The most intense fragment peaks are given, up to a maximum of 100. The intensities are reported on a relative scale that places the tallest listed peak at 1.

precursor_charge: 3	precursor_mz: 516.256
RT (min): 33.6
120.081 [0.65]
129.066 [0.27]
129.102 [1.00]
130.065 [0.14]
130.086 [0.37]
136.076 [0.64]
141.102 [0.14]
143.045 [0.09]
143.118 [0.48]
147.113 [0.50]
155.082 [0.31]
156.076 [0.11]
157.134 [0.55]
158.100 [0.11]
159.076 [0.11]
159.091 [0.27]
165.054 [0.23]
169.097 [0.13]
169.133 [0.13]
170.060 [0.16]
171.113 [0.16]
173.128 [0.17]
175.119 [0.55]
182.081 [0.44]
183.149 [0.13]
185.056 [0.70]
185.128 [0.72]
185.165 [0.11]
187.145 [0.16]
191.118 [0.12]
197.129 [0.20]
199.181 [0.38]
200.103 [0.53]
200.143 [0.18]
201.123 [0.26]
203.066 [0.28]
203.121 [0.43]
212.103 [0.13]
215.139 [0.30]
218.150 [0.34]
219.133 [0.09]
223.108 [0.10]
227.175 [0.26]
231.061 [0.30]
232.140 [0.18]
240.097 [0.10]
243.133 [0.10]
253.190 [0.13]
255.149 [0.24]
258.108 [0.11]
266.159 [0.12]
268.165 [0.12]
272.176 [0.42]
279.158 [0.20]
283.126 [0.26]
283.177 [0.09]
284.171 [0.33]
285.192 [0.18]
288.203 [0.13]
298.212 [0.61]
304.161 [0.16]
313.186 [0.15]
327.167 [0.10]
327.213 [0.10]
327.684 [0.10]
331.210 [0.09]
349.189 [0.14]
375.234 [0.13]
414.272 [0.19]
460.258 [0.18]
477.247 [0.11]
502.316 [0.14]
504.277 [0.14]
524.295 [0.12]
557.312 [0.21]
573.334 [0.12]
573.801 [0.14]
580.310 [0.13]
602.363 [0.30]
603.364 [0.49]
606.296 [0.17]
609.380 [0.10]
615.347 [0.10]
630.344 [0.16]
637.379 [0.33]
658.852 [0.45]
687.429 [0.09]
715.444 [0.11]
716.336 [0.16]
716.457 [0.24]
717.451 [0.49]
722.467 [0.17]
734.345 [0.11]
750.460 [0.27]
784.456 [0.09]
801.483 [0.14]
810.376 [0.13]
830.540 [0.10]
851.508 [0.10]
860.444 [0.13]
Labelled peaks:
- 129.102: y1-H2O
- 130.086: y1-NH3
- 147.113: y1
- 201.123: y2-NH3
- 203.066: a2
- 218.150: y2
- 231.061: b2
- 349.189: y3
- 477.247: y4
- 573.801: y10++
- 606.296: y5
- 630.344: y11++
- 658.852: y12++
- 810.376: b8-H2O
Leading candidate: DN(deam)GIRPSSLEQMAK
Confidence: 90%
Modified residues: deamidation on N2 | Elemental formula: C63H107N19O24S | Calculated mass: 1545.7457 Da | Explained intensity: 18% | Cleavages seen: 8 of 13 | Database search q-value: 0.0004 | Protein's organism: Mus musculus

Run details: The material is from Mus musculus. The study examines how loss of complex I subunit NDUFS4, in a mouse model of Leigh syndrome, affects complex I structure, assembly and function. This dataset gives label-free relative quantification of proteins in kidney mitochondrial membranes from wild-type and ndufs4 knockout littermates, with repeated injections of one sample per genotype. Conditions of this sample: material: kidney mitochondrial membranes; genotype: wild type; health: healthy; time: age 4-5 weeks. Proteolytic enzyme: trypsin. The instrument was Q Exactive HF, and the fragmentation method was HCD.